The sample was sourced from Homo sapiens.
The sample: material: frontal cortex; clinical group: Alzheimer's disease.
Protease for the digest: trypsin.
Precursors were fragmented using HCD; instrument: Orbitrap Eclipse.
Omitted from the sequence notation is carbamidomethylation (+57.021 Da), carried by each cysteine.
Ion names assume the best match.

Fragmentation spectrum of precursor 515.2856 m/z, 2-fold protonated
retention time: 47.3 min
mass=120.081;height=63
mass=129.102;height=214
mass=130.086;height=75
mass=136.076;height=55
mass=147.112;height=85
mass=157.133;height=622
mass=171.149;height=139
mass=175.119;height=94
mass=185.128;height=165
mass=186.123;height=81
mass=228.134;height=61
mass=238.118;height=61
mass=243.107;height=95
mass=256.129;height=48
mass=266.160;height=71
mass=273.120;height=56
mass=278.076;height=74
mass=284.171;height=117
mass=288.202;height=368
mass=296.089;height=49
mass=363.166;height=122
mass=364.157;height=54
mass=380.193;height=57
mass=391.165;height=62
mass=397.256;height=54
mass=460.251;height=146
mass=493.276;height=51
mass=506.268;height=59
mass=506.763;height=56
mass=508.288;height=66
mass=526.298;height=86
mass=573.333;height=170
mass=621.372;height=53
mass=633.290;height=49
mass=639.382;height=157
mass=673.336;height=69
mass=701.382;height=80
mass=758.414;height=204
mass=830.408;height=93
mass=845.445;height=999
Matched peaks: 175.119 [y1], 288.202 [y2], 460.251 [y4], 573.333 [y5], 758.414 [y7], 845.445 [y8], 185.128 [b2], 157.133 [a2], 273.120 [internal SGQ]
First choice: AISGQLGDIR
How sure: very high
Other candidates: n/a
Mods: none
Calculated mass: 1028.5615 Da
Mass error: -4.7 ppm
Explained intensity: 54%
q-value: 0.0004
Protein match: Protein piccolo (PCLO, Q9Y6V0)
Location: 1114-1123
Organism: Homo sapiens
Precursor neutral mass: 1028.557 Da